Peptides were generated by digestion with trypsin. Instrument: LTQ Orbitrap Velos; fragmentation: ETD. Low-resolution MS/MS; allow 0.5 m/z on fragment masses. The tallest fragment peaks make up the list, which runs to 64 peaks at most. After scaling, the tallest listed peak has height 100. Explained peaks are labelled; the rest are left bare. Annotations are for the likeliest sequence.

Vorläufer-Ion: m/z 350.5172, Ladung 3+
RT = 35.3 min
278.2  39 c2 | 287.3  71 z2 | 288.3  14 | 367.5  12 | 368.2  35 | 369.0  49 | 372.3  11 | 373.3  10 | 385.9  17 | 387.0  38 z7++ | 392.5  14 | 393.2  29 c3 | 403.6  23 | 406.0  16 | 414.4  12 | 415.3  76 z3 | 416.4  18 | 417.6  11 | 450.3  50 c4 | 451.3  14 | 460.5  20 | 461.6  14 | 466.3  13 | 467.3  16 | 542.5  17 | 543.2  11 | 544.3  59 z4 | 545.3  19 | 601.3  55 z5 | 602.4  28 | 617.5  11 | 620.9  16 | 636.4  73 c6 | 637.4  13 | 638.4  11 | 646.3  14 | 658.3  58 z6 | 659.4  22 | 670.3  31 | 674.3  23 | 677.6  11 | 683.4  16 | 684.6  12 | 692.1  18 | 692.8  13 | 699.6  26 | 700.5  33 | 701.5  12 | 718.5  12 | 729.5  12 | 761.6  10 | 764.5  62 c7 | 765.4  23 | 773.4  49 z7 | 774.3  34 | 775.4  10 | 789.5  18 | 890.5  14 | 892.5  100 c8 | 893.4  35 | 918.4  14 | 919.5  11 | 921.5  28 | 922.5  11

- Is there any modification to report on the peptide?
  No, none.

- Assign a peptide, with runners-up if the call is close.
  LFDGGEQKR (confidence 99%)